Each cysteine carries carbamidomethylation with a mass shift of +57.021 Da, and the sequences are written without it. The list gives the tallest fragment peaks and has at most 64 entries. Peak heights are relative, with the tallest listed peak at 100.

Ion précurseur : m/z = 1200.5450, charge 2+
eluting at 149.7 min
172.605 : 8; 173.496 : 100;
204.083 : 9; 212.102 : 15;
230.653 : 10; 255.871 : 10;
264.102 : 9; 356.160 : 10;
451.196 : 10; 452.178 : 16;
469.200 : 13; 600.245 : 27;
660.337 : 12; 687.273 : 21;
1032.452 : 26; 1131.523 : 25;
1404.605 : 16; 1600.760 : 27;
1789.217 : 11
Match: [+42.0106]-ASGPNMEAPVCLVENENEELR (0.90)
Calculated monoisotopic mass: 2399.0733 Da; Precursor mass error: +0.9 ppm; Intensity explained: 45%; Bonds covered: 6 of 20; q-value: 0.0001; Protein match: Guanylate-binding protein 7 (Gbp7, Q91Z40); Position in protein: 2-22; Species: Mus musculus; Observed mass: 2399.075 Da; Stretches of unproven order: A1-N5, E7-A8, P9-L12, E14-E16, N17-R21
Peaks accounted for: y5 660.337, y8 1032.452, y9 1131.523, y13 1600.760, b5 469.200, b6 600.245, b5-H2O 451.196, b5-NH3 452.178, int(PN) 212.102

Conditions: The sample was taken from Mus musculus. Cleaved with trypsin. MS/MS on Orbitrap Fusion Lumos, fragmentation by HCD.